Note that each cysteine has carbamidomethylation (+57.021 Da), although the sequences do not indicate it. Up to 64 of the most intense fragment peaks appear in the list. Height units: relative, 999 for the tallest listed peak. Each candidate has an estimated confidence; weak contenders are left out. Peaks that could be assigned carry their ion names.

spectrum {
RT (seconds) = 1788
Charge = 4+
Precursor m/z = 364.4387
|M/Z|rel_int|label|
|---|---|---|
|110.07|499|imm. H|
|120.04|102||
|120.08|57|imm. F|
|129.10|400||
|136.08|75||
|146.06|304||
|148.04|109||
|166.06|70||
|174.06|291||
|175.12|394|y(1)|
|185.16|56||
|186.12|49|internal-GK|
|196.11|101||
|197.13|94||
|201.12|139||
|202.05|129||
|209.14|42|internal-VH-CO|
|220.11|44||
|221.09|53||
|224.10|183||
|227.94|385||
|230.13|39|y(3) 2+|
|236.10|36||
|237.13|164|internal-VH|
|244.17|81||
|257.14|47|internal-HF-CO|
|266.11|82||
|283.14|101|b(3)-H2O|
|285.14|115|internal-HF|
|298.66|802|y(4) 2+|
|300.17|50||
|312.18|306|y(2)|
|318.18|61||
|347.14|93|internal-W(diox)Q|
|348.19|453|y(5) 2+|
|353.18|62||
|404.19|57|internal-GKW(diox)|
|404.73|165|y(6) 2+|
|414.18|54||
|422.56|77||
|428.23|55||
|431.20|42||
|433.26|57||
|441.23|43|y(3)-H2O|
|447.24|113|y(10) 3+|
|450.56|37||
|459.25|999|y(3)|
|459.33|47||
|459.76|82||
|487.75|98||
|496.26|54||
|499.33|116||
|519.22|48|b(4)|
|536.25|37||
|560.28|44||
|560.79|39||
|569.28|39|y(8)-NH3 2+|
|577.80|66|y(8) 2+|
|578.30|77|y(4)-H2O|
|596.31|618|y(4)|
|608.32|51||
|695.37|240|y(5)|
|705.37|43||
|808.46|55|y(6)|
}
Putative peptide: DGKW(diox)QIVHFHR
Assignment confidence: high, 90%
Theoretical neutral mass: 1453.7215 Da | Intensity explained: 60% | Cleavages seen: 9 of 10

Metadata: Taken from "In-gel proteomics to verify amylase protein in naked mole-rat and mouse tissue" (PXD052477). Species in the dataset: Mus musculus and Heterocephalus glaber. The sample: extract: in-gel tryptic digest. The protease used was trypsin. Precursors were fragmented using HCD; instrument: Orbitrap Exploris 480.